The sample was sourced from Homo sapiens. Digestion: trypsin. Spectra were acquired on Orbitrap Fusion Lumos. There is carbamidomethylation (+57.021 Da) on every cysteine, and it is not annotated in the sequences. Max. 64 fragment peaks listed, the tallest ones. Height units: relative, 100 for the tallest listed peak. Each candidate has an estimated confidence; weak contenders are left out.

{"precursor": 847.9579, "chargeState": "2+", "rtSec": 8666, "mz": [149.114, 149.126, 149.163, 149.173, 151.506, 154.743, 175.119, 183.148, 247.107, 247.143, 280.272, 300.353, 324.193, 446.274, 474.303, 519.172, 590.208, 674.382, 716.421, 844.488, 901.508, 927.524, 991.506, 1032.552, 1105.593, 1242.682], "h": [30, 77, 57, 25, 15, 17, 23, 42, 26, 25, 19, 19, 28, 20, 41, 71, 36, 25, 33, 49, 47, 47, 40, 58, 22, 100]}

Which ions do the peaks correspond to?
1242.682: y_11, 1032.552: y_9, 901.508: y_8, 324.193: b_3, 674.382: y_6, 175.119: y_1, 446.274: y_4

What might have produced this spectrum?
[Gln->pyro-Glu]-QVLEPLMNLEVTVAR
Estimated probability: 0.99
Close rivals: -

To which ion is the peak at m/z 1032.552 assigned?
Peak at m/z 1032.552, assigned y_9: the last 9 residues (MNLEVTVAR), charge 1+.